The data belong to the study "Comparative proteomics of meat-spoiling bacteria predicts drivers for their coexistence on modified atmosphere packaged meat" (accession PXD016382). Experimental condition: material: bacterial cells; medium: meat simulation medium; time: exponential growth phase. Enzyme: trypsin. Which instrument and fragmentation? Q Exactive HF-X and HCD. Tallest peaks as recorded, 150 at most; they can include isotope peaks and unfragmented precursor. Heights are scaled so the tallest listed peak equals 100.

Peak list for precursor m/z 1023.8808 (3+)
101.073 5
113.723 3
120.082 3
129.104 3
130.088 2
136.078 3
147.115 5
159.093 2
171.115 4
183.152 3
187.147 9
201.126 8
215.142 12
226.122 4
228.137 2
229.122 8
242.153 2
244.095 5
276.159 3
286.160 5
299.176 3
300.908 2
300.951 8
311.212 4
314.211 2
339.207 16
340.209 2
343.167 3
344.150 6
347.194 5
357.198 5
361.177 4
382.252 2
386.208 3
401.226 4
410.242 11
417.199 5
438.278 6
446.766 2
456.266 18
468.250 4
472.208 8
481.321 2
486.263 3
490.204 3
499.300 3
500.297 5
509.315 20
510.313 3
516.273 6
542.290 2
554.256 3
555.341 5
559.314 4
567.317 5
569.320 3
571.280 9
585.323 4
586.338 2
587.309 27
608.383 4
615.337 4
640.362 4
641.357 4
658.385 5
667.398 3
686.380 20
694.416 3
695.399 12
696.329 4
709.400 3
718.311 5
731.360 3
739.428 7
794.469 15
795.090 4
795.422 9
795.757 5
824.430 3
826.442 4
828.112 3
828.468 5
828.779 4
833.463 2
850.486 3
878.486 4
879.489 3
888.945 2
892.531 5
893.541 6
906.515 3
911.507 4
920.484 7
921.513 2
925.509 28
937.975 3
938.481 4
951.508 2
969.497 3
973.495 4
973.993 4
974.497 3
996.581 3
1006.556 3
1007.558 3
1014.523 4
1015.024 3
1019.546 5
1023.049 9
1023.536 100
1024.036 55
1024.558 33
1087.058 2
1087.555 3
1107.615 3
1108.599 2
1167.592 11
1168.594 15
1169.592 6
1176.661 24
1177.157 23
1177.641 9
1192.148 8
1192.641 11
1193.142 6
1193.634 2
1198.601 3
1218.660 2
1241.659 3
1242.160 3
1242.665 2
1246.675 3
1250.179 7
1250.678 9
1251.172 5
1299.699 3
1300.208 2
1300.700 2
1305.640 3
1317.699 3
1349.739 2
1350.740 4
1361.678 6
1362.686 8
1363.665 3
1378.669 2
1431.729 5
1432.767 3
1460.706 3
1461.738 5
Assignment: DLDQVM[Oxidation]PQLIQELVNANLVSAADAETKK (90%)
Monoisotopic mass: 3068.5700 Da
Error: +16.5 ppm
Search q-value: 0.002
Observed mass: 3068.621 Da
Residues whose order the peaks leave open: D1-L2, P7-V14, N17-L18, S20-K27
Annotation:
  1176.661 y22++
  1177.157 y22++ 13C
  1250.678 y23++ 13C
  571.280 b5
  229.122 b2
  201.126 a2
  472.208 b4
  920.484 y9
  1250.179 y23++
  344.150 b3
  1019.546 y10
  147.115 y1
  718.311 b6
  1431.729 y14
  1251.172 y23++ 13C2
  101.073 Q immonium
  878.486 y17-NH3++
  615.337 y12-NH3++
  559.314 y5-NH3
  1241.659 y23-NH3++
  129.104 y1-H2O
  1246.675 y12
  1299.699 y24++
  1317.699 y13
  554.256 b5-NH3
  1242.160 y23-NH3++ 13C
  1242.665 y23-NH3++ 13C2
  1300.700 y24++ 13C2
  130.088 y1-NH3
  1300.208 y24++ 13C